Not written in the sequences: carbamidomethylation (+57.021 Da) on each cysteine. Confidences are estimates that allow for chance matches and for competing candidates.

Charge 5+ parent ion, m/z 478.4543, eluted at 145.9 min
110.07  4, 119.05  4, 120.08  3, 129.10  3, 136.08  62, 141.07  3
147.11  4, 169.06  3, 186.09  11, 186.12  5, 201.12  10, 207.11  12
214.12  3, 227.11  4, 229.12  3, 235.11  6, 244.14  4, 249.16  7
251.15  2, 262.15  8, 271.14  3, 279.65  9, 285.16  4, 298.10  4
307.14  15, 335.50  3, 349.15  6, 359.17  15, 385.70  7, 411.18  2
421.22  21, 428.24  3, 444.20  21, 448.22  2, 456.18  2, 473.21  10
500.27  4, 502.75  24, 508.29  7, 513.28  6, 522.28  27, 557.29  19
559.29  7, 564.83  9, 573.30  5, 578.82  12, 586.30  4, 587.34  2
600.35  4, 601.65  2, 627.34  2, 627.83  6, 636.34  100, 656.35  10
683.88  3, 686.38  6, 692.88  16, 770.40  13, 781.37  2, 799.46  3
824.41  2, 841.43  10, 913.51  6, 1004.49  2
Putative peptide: SRN(+0.98)NILRTSLDLYANVIHCK
ID confidence: likely, 80%
Competing matches: SRNN(+0.98)ILRTSLDLYANVIHCK - long shot, 20%
Taxon: Homo sapiens
Neutral mass: 2387.235 Da
Annotated peaks, taking the likeliest candidate: 110.07: Imm-H, 129.10: y1-H2O, 136.08: Imm-Y, 147.11: y1, 186.09: int(AN), 186.12: int(NV-CO), 201.12: int(SL), 207.11: int(YA-CO), 214.12: int(NV), 227.11: b2-NH3, 229.12: int(LD), 235.11: int(YA), 244.14: b2, 251.15: int(IH), 285.16: int(ANV), 298.10: int(HC), 307.14: y2, 335.50: y8³⁺, 349.15: int(YAN), 359.17: b3, 385.70: y6²⁺, 411.18: int(IHC), 421.22: y7²⁺, 428.24: b7²⁺, 444.20: y3, 448.22: int(YANV), 456.18: b4-NH3, 473.21: b4, 502.75: y8²⁺, 513.28: b9-H2O²⁺, 522.28: b9²⁺, 557.29: y4, 559.29: y9²⁺, 578.82: b10²⁺, 586.30: b5, 601.65: y15³⁺, 627.83: b11-NH3²⁺, 636.34: b11²⁺, 656.35: y5, 683.88: b12-H2O²⁺, 692.88: b12²⁺, 770.40: y6, 824.41: y7-NH3, 841.43: y7

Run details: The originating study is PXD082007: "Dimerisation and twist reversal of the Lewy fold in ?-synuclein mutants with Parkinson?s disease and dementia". The sample under study is from Homo sapiens. The sample was digested using trypsin. The fragmentation method was HCD.